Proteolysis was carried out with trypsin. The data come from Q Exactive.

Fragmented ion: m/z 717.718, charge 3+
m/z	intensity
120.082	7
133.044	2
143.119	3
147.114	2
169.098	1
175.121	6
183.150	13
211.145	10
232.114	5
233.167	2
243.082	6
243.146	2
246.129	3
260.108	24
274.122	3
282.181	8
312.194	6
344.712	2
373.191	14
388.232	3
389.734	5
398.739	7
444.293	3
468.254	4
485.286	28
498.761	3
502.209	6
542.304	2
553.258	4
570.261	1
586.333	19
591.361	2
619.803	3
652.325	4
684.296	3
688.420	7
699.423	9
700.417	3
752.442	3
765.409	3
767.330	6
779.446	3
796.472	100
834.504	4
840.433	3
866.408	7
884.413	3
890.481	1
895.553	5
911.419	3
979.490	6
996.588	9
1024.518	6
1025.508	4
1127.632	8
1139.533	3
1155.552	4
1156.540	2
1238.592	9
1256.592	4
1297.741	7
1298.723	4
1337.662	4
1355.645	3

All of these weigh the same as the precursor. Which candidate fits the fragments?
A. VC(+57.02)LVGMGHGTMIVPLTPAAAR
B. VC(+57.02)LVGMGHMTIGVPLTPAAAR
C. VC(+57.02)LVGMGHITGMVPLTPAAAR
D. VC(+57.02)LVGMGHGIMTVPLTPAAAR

D
For the b and y ions, the match counts are 16 for A, 15 for B, 16 for C and 19 for D.

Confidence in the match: very strong, 99%
Identified fragments: immonium C(cam) at 133.044 | internal PA at 169.098 | y1+ at 175.121 | internal PL-CO at 183.150 | internal PL at 211.145 | a2+ at 232.114 | y5++ at 243.146 | internal C(+57.02)L-CO at 246.129 | b2+ at 260.108 | internal C(+57.02)L at 274.122 | internal PLT at 312.194 | b3+ at 373.191 | y4+ at 388.232 | y8-H2O++ at 389.734 | y8++ at 398.739 | y5-NH3+ at 468.254 | y5+ at 485.286 | y6+ at 586.333 | b12-H2O++ at 619.803 | y7+ at 699.423 | y8-NH3+ at 779.446 | y8+ at 796.472 | y17++ at 840.433 | y9+ at 895.553 | b9+ at 911.419 | y10+ at 996.588 | b10+ at 1024.518 | y11+ at 1127.632 | b11+ at 1155.552 | b12-H2O+ at 1238.592 | b12+ at 1256.592 | y13+ at 1297.741 | b13-H2O+ at 1337.662